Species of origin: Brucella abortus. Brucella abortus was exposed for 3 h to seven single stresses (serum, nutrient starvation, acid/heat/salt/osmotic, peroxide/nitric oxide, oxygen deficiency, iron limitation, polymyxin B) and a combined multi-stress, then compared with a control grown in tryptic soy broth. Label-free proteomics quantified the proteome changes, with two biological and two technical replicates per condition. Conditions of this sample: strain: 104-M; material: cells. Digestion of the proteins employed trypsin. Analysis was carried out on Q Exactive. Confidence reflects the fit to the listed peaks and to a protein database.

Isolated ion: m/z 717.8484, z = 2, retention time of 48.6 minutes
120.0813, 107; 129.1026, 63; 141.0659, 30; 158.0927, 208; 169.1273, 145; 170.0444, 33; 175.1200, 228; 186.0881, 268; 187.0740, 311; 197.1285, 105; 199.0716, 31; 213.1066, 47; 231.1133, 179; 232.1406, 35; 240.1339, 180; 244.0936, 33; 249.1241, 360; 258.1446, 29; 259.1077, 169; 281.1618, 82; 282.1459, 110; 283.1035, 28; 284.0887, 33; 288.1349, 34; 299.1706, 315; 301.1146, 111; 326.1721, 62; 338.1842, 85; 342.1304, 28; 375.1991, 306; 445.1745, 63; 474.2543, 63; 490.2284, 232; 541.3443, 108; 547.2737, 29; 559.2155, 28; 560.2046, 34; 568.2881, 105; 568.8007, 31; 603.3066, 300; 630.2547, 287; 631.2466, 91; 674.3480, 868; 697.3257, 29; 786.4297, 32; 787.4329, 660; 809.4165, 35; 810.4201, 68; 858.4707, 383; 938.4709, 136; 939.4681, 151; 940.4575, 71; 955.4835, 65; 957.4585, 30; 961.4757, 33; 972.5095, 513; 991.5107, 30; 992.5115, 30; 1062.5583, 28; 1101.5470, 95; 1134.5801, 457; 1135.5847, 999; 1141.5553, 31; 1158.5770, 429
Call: EFGENALAIDAER
How sure: 99%
Close rivals: -
Elemental formula: C61H95N17O23
Error: +2.5 ppm
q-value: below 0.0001
Source protein: DNA mismatch repair protein MutL (mutL, Q579M7)
Organism: Brucella abortus
Neutral mass: 1433.682 Da
Residues whose order the peaks leave open: E1-F2, A11-E12
Fragment ions: imm. F = 120.08 | y1-NH3 = 158.09 | y1 = 175.12 | internal NA = 186.09 | internal EN = 244.09 | a2 = 249.12 | b2-H2O = 259.11 | internal GEN-H2O = 283.10 | internal NAL = 299.17 | internal GEN = 301.11 | y3 = 375.20 | b4-H2O = 445.17 | y4 = 490.23 | b5-H2O = 559.22 | b5-NH3 = 560.20 | y5 = 603.31 | b6-H2O = 630.25 | b6-NH3 = 631.25 | y6 = 674.35 | y7 = 787.43 | y8 = 858.47 | y9-NH3 = 955.48 | y9 = 972.51 | y10 = 1101.55 | y11-NH3 = 1141.56 | y11 = 1158.58